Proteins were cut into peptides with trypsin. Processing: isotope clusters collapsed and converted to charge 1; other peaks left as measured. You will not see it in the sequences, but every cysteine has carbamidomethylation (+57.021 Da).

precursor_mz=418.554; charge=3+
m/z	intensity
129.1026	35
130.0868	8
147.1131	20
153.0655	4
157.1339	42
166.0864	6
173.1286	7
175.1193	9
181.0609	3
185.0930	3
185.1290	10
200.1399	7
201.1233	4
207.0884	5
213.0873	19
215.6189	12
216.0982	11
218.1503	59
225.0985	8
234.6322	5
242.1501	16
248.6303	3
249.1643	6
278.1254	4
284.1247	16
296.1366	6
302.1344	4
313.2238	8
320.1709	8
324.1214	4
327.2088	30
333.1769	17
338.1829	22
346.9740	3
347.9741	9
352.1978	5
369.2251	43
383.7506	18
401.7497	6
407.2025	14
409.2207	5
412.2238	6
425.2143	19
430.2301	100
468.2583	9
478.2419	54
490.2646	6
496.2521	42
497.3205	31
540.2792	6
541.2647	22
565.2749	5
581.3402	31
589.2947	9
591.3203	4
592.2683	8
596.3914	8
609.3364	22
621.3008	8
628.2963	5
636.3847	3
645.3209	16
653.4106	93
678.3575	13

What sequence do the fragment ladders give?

Precursor m/z 418.554 at 3+ works out to 1252.640 Da neutral mass.

y series from the C-terminal end, starting value H2O + H+ (19.018):
y1 147.1131: +128.0953 = K
y2 218.1503: +71.0372 = A
y3 333.1769: +115.0266 = D
y4 430.2301: +97.0532 = P
y6 645.3209: +215.0908 = a mass that would fit N + T, or Q + S
Step from the last y ion to MH+: 608.33 = a gap (residues unknown)

Reading the b ions from the N-terminus, with a proton (1.007) as the start:
b2 201.1233: +200.1160 = a mass that would fit L/I + S, or T + V
b3 338.1829: +137.0596 = H
b4 425.2143: +87.0314 = S
b5 496.2521: +71.0378 = A
b6 609.3364: +113.0843 = L/I

From these steps alone: [gap 200.1160]HSAL[gap 215.0908]PDAK. Any L could be I.

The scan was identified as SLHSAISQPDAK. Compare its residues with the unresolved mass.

200.1160 Da is SL, whose residues add up to 200.116.
215.0908 Da is SQ, whose residues add up to 215.091.
Total: 1252.641 Da calculated, 1252.640 Da from the precursor.

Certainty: almost certain, 99%
Ion assignments: 129.1026 = y1-H2O, 130.0868 = y1-NH3, 147.1131 = y1, 157.1339 = int AI-CO, 173.1286 = a2, 185.0930 = int PD-CO, 185.1290 = int AI, 200.1399 = y2-H2O, 201.1233 = b2, 207.0884 = int HS-H2O, 213.0873 = int PD, 215.6189 = y4++, 216.0982 = int SQ, 218.1503 = y2, 225.0985 = int HS, 248.6303 = b5++, 278.1254 = int HSA-H2O, 284.1247 = int PDA, 296.1366 = int HSA, 320.1709 = b3-H2O, 333.1769 = y3, 338.1829 = b3, 407.2025 = b4-H2O, 409.2207 = int LHSA, 412.2238 = y4-H2O, 425.2143 = b4, 430.2301 = y4, 468.2583 = a5, 478.2419 = b5-H2O, 496.2521 = b5, 540.2792 = y5-H2O, 541.2647 = y5-NH3, 581.3402 = a6, 591.3203 = b6-H2O, 609.3364 = b6, 628.2963 = y6-NH3, 645.3209 = y6, 678.3575 = b7-H2O